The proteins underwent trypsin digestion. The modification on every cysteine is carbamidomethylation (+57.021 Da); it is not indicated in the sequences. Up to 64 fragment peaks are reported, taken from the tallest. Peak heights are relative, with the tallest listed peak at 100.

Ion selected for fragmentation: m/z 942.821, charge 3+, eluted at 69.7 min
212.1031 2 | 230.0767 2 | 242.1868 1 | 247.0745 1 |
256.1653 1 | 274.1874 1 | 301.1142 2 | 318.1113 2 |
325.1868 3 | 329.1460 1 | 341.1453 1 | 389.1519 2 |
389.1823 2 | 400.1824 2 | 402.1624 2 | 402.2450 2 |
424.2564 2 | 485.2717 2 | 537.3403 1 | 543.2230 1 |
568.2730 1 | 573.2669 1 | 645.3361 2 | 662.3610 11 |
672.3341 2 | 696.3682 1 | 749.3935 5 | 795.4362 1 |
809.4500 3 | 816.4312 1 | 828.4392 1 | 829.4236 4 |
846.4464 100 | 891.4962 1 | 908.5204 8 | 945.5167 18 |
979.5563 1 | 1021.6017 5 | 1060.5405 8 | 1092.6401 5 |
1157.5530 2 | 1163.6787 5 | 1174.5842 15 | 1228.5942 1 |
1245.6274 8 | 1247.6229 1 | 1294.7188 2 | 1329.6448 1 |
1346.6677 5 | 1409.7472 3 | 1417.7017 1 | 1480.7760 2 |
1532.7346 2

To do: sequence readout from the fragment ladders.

The precursor ion (m/z 942.821, charge 3+) has a neutral mass of 2825.441 Da.

y ions: C-terminus first, starting mass water plus a proton (19.018):
y2 274.1874: +255.1696 = maybe R + V; order not shown
y3 402.2450: +128.0576 = Q
y5 662.3610: +260.1160 = maybe L/I + M(+15.99), or P + Y; order not shown
y6 749.3935: +87.0325 = S
y7 846.4464: +97.0529 = P
y8 945.5167: +99.0703 = V
y9 1060.5405: +115.0238 = D
y10 1174.5842: +114.0437 = N
y11 1245.6274: +71.0432 = A
y12 1346.6677: +101.0403 = T
y13 1417.7017: +71.0340 = A
y14 1532.7346: +115.0329 = D
MH+ - last y ion: 1293.71 = an unresolved gap

Reading from the N-terminal end, the b series starts at a proton (1.007):
b2 242.1868: +241.1795 = maybe K + L/I; order not shown
b4 485.2717: +243.0849 = maybe D + Q, or E + N, or G + W; order not shown
b6 696.3682: +211.0965 = maybe N + P; order not shown
b7 809.4500: +113.0818 = L/I
b8 908.5204: +99.0704 = V
b9 1021.6017: +113.0813 = L/I
b10 1092.6401: +71.0384 = A
b11 1163.6787: +71.0386 = A
b12 1294.7188: +131.0401 = M
b13 1409.7472: +115.0284 = D
b14 1480.7760: +71.0288 = A

Putting the steps together: (241.1795 Da)(243.0849 Da)(211.0965 Da)LVLAAMDATANDVPS(260.1160 Da)Q(255.1696 Da). This is not a full sequence. Leu and Ile weigh the same, so both are written L.

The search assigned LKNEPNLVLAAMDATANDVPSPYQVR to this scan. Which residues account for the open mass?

- LK: calculated 241.179, observed 241.1795
- NE: calculated 243.086, observed 243.0849
- PN: calculated 211.096, observed 211.0965
- PY: calculated 260.116, observed 260.1160
- VR: calculated 255.170, observed 255.1696
Calculated mass 2825.438 Da; observed 2825.441 Da.

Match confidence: near certain
Identified fragments:
| m/z | ion |
|---|---|
| 274.19 | y2 |
| 402.25 | y3 |
| 662.36 | y5 |
| 749.39 | y6 |
| 846.45 | y7 |
| 945.52 | y8 |
| 1060.54 | y9 |
| 1174.58 | y10 |
| 1245.63 | y11 |
| 1346.67 | y12 |
| 1417.70 | y13 |
| 1532.73 | y14 |
| 242.19 | b2 |
| 485.27 | b4 |
| 696.37 | b6 |
| 809.45 | b7 |
| 908.52 | b8 |
| 1021.60 | b9 |
| 1092.64 | b10 |
| 1163.68 | b11 |
| 1294.72 | b12 |
| 1409.75 | b13 |
| 1480.78 | b14 |
| 645.34 | y5-NH3 |
| 828.44 | y7-H2O |
| 829.42 | y7-NH3 |
| 1157.55 | y10-NH3 |
| 1228.59 | y11-NH3 |
| 1329.64 | y12-NH3 |
| 891.50 | b8-NH3 |
| 212.10 | int(PN) |
| 230.08 | int(ND) |
| 247.07 | int(MD) |
| 256.17 | int(LAA) |
| 301.11 | int(AND) |
| 318.11 | int(AMD) |
| 325.19 | int(PNL) |
| 329.15 | int(NDV) |
| 341.15 | int(NEP) |
| 389.15 | int(AAMD) |
| 389.18 | int(PYQ) |
| 400.18 | int(ANDV) |
| 402.16 | int(TAND) |
| 424.26 | int(PNLV) |
| 537.34 | int(PNLVL) |
| 573.27 | int(PSPYQ) |
| 672.33 | int(PSPYQV) |